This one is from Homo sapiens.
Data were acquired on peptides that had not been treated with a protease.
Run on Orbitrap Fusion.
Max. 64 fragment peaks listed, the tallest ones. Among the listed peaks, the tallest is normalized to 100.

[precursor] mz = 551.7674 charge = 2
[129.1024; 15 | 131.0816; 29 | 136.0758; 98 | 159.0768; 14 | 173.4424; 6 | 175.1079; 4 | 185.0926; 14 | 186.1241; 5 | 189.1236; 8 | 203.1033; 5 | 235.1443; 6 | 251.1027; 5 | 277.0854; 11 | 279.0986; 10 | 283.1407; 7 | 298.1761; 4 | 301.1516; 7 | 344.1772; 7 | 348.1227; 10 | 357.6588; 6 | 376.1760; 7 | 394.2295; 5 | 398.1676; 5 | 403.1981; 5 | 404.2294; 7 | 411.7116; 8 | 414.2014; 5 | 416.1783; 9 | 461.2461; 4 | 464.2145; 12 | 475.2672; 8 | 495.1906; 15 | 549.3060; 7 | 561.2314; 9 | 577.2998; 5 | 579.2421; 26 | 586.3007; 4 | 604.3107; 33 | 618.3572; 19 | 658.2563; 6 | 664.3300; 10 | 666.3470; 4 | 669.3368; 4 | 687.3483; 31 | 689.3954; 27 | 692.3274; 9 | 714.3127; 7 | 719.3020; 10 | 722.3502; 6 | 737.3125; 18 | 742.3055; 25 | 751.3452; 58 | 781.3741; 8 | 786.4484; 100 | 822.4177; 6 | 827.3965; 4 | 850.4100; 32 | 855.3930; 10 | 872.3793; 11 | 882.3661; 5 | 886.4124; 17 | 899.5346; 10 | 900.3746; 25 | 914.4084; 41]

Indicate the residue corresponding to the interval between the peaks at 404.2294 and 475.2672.
Gap 71.0378: alanine (A), residue mass 71.0371.

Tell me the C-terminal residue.
The residue is alanine (A).

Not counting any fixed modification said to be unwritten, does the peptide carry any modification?
Yes, this peptide has oxidation on M6.

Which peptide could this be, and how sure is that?
1. KQFAEM(ox)YVA (0.99)

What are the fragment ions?
136.0758 Y immonium; 751.3452 b6; 914.4084 b7; 604.3107 b5; 850.4100 b7-CH4SO; 687.3483 b6-CH4SO; 886.4124 a7; 495.1906 internal-FAEM(ox); 348.1227 internal-AEM(ox); 475.2672 b4; 189.1236 y2; 376.1760 b6^2; 404.2294 b3; 586.3007 b5-H2O

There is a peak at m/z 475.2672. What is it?
For m/z 475.2672, the assignment is b4: the first 4 residues (KQFA), charge 1+.

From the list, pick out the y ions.
y2.